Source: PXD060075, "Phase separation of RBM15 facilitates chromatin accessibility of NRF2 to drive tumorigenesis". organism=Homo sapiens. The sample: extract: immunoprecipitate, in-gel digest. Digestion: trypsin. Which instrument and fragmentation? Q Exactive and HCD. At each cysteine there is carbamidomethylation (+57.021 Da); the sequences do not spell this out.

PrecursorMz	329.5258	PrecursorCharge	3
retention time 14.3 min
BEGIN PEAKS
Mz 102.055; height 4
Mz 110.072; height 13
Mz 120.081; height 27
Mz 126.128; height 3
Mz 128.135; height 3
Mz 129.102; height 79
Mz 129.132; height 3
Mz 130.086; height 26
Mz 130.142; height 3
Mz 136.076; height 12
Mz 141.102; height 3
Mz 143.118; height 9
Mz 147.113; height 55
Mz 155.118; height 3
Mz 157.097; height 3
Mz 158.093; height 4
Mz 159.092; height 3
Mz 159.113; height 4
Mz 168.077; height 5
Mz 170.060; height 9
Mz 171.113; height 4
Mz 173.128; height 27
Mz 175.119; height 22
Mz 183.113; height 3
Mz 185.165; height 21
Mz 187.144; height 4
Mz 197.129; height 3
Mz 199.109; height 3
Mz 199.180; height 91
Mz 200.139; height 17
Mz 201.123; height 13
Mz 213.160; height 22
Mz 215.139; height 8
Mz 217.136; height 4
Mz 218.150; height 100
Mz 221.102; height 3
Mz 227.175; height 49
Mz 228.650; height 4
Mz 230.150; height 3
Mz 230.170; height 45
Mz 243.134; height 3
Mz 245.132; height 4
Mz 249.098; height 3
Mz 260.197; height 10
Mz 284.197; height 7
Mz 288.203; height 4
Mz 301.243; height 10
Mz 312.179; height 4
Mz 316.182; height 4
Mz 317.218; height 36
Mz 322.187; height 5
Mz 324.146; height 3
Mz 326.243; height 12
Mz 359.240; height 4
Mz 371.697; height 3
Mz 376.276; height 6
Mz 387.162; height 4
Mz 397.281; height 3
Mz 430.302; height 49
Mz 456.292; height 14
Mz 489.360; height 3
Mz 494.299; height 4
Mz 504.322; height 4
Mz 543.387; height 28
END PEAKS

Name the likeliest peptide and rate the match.
LLEHSFIK
Certainty: fairly high, 95%
Close rivals: n/a

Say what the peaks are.
147.11 y1, 260.20 y2, 494.30 y4, 316.18 y5++, 227.18 b2, 129.10 y1-H2O, 130.09 y1-NH3, 371.70 y6-H2O++, 199.18 a2, 102.06 imm(E), 110.07 imm(H), 120.08 imm(F)

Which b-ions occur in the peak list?
b2.

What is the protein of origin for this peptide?
Dual specificity mitogen-activated protein kinase kinase 7 (MAP2K7, O14733), residues 374 to 381.

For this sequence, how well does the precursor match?
Error in ppm: -4.1 (calculated m/z 329.5272).

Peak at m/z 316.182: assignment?
At m/z 316.182 the ion is y5++, which denotes the last 5 residues (HSFIK), charge 2+.